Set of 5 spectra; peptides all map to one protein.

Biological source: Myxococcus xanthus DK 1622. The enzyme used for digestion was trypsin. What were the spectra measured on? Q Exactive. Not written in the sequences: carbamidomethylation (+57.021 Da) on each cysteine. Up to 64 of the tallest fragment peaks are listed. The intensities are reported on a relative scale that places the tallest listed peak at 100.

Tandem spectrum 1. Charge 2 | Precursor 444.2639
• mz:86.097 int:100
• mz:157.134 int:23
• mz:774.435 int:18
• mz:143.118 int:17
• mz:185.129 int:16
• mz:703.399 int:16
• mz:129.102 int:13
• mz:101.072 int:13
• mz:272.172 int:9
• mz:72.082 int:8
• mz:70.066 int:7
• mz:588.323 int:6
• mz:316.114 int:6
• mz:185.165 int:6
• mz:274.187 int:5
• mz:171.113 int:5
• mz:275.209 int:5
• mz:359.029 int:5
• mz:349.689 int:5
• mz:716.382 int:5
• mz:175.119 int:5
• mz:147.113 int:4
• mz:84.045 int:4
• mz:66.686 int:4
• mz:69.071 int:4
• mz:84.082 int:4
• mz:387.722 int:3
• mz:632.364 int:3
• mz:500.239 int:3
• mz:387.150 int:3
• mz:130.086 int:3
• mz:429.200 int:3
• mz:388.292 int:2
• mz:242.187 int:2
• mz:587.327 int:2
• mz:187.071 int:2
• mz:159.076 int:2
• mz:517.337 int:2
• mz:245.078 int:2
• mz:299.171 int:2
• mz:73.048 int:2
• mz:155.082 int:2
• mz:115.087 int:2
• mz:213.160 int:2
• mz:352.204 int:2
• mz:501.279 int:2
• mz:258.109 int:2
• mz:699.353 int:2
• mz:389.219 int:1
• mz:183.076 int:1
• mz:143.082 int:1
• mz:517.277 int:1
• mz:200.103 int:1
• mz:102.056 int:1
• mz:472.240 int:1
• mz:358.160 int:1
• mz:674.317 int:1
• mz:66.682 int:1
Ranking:
* IAADELKK	0.99
Assignments: 147.113 is y1, 275.209 is y2, 388.292 is y3, 517.337 is y4, 632.364 is y5, 703.399 is y6, 352.204 is y6++, 774.435 is y7, 387.722 is y7++, 185.129 is b2, 500.239 is b5, 129.102 is y1-H2O, 130.086 is y1-NH3, 157.134 is a2, 472.240 is a5, 115.087 is internal-AA-CO, 143.082 is internal-AA, 159.076 is internal-AD-CO, 187.071 is internal-AD, 242.187 is internal-LK, 245.078 is internal-DE, 258.109 is internal-AAD, 316.114 is internal-ADE, 358.160 is internal-DEL, 387.150 is internal-AADE, 429.200 is internal-ADEL, 84.045 is immonium E-H2O, 84.082 is immonium K-NH3, 86.097 is immonium L/I, 102.056 is immonium E

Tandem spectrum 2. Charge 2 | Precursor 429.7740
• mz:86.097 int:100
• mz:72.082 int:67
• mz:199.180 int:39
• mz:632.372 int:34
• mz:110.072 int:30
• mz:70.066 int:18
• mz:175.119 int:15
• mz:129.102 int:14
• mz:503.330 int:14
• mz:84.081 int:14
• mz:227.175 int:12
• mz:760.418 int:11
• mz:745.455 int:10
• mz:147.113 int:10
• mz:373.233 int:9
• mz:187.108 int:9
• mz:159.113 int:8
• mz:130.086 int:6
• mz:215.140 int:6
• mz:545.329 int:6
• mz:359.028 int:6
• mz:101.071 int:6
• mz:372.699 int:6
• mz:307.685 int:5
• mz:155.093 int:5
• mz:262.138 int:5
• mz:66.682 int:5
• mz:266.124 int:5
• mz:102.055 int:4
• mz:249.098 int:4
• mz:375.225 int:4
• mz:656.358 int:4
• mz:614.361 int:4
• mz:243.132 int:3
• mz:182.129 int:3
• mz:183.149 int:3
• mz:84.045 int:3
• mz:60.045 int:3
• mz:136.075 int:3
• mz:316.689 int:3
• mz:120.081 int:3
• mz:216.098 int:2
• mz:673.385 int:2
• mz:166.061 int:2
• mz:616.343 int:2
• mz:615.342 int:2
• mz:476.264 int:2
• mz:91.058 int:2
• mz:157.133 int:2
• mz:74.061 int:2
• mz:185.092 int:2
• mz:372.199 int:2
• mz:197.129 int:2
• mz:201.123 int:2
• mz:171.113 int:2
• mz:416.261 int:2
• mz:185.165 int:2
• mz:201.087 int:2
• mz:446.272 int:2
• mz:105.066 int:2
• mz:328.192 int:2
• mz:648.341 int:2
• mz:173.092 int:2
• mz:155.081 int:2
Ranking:
* LLESLKR	0.90
Assignments: 175.119 is y1, 503.330 is y4, 632.372 is y5, 316.689 is y5++, 745.455 is y6, 373.233 is y6++, 227.175 is b2, 614.361 is y5-H2O, 615.342 is y5-NH3, 307.685 is y5-H2O++, 199.180 is a2, 201.123 is internal-SL, 215.140 is internal-LE-CO, 243.132 is internal-LE, 60.045 is immonium S, 84.045 is immonium E-H2O, 84.081 is immonium K-NH3, 86.097 is immonium L/I, 102.055 is immonium E
Another precursor seems to contribute: VSQGLLDK, charge 2, m/z 430.25; its peaks: 147.113 is y1, 187.108 is b2, 262.138 is y2, 375.225 is y3, 545.329 is y5, 673.385 is y6, 760.418 is y7

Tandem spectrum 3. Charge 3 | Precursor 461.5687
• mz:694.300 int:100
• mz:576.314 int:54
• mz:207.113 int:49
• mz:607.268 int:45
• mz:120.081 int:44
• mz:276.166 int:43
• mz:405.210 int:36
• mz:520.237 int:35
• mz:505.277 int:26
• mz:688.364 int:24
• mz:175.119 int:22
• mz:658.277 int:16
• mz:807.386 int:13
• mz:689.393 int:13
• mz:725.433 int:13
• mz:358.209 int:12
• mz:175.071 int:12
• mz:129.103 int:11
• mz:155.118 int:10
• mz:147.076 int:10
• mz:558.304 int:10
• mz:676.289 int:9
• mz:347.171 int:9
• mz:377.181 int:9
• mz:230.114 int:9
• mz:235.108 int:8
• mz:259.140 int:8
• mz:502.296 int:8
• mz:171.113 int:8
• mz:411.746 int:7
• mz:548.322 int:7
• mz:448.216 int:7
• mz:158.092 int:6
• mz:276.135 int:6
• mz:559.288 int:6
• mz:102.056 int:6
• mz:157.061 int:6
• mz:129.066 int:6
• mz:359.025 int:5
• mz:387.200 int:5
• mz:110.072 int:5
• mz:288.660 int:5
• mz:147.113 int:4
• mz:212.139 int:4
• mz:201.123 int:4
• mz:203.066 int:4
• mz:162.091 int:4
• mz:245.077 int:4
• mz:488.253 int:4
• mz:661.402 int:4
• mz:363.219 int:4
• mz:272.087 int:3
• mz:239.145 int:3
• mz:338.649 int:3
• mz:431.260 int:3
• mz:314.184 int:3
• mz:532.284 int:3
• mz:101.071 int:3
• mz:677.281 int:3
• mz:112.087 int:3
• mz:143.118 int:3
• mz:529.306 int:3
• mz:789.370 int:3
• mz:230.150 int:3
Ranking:
* KTQFAISSDETR	0.99
Assignments: 175.119 is y1, 276.166 is y2, 405.210 is y3, 520.237 is y4, 607.268 is y5, 694.300 is y6, 807.386 is y7, 230.150 is b2, 358.209 is b3, 505.277 is b4, 576.314 is b5, 288.660 is b5++, 689.393 is b6, 158.092 is y1-NH3, 259.140 is y2-NH3, 387.200 is y3-H2O, 676.289 is y6-H2O, 338.649 is y6-H2O++, 789.370 is y7-H2O, 212.139 is b2-H2O, 488.253 is b4-NH3, 558.304 is b5-H2O, 559.288 is b5-NH3, 548.322 is a5, 661.402 is a6, 147.076 is internal-SS-CO, 157.061 is internal-SS-H2O, 175.071 is internal-SS, 201.123 is internal-IS, 203.066 is internal-SD, 230.114 is internal-TQ, 245.077 is internal-DE, 276.135 is internal-QF, 347.171 is internal-QFA, 377.181 is internal-TQF, 448.216 is internal-TQFA, 101.071 is immonium Q, 102.056 is immonium E, 112.087 is immonium R-NH3, 120.081 is immonium F

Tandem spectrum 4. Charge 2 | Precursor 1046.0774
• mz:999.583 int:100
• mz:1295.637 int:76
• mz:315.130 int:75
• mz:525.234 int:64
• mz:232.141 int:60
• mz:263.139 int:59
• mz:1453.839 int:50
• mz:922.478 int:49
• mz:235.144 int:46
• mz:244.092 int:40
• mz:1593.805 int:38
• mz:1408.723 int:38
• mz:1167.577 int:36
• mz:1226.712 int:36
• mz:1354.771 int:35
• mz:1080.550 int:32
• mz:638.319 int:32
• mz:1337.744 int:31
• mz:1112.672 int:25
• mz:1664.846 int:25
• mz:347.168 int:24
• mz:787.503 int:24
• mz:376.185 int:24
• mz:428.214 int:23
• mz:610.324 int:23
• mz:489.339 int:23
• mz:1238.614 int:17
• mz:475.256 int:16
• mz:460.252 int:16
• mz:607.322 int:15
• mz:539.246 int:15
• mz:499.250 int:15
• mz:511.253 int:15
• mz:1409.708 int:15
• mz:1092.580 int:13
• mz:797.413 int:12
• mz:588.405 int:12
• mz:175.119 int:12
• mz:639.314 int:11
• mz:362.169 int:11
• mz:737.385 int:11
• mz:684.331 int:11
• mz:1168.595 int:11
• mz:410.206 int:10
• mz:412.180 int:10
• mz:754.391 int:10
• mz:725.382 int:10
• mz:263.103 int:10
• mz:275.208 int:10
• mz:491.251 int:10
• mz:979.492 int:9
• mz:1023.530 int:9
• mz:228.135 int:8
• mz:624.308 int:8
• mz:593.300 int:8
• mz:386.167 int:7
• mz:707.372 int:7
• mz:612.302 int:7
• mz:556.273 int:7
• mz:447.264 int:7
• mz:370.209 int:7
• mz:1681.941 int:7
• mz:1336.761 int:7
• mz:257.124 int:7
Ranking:
* YVFDIVQNLPDAQVTLKK	0.99
Assignments: 275.208 is y2, 489.339 is y4, 588.405 is y5, 787.503 is y7, 999.583 is y9, 1112.672 is y10, 1226.712 is y11, 1354.771 is y12, 1453.839 is y13, 1681.941 is y15, 263.139 is b2, 410.206 is b3, 525.234 is b4, 638.319 is b5, 737.385 is b6, 979.492 is b8, 1092.580 is b9, 1336.761 is y12-H2O, 1337.744 is y12-NH3, 235.144 is a2, 610.324 is a5, 228.135 is internal-VQ, 263.103 is internal-FD, 315.130 is internal-DAQ, 362.169 is internal-VFD, 376.185 is internal-FDI, 412.180 is internal-PDAQ, 475.256 is internal-VFDI, 511.253 is internal-PDAQV, 612.302 is internal-PDAQVT

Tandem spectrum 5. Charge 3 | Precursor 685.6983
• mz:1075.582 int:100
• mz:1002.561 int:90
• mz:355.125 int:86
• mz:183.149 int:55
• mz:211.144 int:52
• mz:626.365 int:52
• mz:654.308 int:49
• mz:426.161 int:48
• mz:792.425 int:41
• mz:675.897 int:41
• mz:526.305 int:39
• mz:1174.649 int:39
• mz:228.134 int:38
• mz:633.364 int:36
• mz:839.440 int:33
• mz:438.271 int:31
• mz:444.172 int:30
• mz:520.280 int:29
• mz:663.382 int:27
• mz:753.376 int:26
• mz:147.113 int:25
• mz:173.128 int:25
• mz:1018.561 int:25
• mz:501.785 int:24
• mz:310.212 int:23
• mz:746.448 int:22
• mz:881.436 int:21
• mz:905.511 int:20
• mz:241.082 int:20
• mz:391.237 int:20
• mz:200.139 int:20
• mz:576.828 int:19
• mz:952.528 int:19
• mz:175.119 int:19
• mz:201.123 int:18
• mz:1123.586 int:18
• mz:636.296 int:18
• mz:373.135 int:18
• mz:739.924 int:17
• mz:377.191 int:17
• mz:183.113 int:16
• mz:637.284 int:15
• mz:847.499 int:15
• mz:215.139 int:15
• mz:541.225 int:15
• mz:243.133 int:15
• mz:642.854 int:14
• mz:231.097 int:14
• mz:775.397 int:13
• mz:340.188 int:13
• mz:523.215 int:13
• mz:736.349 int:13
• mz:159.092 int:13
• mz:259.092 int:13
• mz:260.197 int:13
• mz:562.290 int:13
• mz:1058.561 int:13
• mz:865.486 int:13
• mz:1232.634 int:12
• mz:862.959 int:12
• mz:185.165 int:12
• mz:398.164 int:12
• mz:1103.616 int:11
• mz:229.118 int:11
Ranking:
* EENAPLVQVGGNTLLEMIK	0.99
Assignments: 147.113 is y1, 260.197 is y2, 391.237 is y3, 520.280 is y4, 633.364 is y5, 746.448 is y6, 847.499 is y7, 1018.561 is y9, 1075.582 is y10, 1174.649 is y11, 259.092 is b2, 373.135 is b3, 444.172 is b4, 541.225 is b5, 654.308 is b6, 753.376 is b7, 881.436 is b8, 1058.561 is y10-NH3, 642.854 is y12-H2O++, 241.082 is b2-H2O, 355.125 is b3-H2O, 426.161 is b4-H2O, 523.215 is b5-H2O, 636.296 is b6-H2O, 637.284 is b6-NH3, 736.349 is b7-NH3, 231.097 is a2, 183.149 is internal-PL-CO, 200.139 is internal-VQ-CO, 211.144 is internal-PL, 215.139 is internal-TL, 228.134 is internal-VQ, 243.133 is internal-LE, 310.212 is internal-PLV, 438.271 is internal-PLVQ

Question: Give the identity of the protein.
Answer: Beta sliding clamp (dnaN, Q1DFQ6).

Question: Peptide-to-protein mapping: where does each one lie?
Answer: IAADELKK (5-12), YVFDIVQNLPDAQVTLKK (73-90), EENAPLVQVGGNTLLEMIK (121-139), KTQFAISSDETR (140-151), LLESLKR (265-271).

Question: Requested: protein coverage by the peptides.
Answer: They cover 64 of 368 residues (17%).